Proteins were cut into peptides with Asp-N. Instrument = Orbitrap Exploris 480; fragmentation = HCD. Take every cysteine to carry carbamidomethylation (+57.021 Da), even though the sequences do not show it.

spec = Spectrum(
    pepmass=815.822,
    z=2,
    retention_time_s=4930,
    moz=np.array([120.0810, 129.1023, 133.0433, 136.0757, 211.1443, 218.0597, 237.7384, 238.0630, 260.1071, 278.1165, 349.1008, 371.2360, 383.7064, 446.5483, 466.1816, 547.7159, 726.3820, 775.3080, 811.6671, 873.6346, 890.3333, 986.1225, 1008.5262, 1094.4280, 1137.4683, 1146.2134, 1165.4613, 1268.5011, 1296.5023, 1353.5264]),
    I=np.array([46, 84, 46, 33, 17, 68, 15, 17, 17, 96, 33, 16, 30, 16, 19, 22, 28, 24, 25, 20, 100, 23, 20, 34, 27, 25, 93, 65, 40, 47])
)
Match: DDRGEMADFGAMGCV
Assignment confidence: 90%
Calculated mass: 1629.6222 Da
Matched intensity: 68%
Cleavages seen: 6 of 14
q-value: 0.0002
Neutral mass: 1629.629 Da
Marked peaks:
- 278.12: y2
- 466.18: y4
- 775.31: b7
- 890.33: b8
- 1094.43: b10
- 547.72: b10(2+)
- 1165.46: b11
- 1296.50: b12
- 1353.53: b13
- 260.11: y2-18
- 1137.47: a11
- 1268.50: a12
- 218.06: int. GC
- 349.10: int. MGC
- 120.08: imm(F)
- 133.04: imm(C(cam))